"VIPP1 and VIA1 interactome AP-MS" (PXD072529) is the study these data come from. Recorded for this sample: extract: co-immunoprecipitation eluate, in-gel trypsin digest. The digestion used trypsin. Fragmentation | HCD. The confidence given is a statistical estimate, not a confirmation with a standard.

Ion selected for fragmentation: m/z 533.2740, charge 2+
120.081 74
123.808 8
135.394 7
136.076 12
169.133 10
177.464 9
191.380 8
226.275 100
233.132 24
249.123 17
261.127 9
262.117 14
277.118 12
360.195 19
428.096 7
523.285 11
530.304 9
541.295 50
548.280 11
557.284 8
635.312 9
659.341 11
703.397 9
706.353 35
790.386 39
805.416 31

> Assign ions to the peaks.
y4	548.280
y5 +S	635.312
y6 +A	706.353
y7 +V	805.416
b2 +M(ox)L	261.127
b3 +V	360.195
a2	233.132
imm(F)	120.081

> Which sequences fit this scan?
1) M(ox)LVASPEFR (prob. 99%)